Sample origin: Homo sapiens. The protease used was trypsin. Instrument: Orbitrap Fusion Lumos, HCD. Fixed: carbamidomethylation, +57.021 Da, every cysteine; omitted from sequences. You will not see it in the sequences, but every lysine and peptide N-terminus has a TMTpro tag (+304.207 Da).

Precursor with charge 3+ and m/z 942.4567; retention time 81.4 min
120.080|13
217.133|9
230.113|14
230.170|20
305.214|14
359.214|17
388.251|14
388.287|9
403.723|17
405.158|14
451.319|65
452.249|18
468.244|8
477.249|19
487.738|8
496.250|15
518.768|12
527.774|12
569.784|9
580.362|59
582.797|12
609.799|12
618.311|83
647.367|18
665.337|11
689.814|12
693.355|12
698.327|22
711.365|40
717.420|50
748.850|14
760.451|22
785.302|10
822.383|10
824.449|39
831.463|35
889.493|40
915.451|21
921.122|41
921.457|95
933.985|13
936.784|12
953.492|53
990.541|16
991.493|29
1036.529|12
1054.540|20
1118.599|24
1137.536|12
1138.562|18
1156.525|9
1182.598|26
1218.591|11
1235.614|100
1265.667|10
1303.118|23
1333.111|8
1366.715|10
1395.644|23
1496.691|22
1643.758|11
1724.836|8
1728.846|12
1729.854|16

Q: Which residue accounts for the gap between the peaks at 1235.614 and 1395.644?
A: The gap is 160.030, which matches cysteine (C) with carbamidomethylation, residue mass 160.031.

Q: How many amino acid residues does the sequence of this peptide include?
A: Residue count: 18.

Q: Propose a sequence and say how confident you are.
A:
#1 M(+15.99)TGTLETQFTCPFCNHEK (prob. 99%)

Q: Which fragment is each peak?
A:
mz,ion
1235.614,y7
921.457,parent-64^3+ M+1
618.311,y7^2+
451.319,y1
580.362,y2
953.492,b6
717.420,y3
921.122,parent-64^3+
711.365,b4
889.493,b6-64
824.449,b5
831.463,y4
991.493,y5
1182.598,b8
1118.599,b8-64
1395.644,y8
698.327,y8^2+
1496.691,y9
760.451,b5-64
1054.540,b7
647.367,b4-64
1138.562,y6
452.249,b1
359.214,y3^2+
990.541,b7-64
496.250,y5^2+
305.214,tag ion
748.850,y9^2+
405.158,internal-CPF
230.113,internal-TQ
120.080,imm. F
936.784,parent-17^3+
689.814,y8-17^2+
1036.529,b7-18
693.355,b4-18
609.799,y7-17^2+
1218.591,y7-17
1643.758,y10
1366.715,b10-64
1265.667,b9-64
785.302,internal-PFCNHE
822.383,y10^2+
569.784,y6^2+
487.738,y5-17^2+

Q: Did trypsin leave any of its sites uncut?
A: Zero missed sites.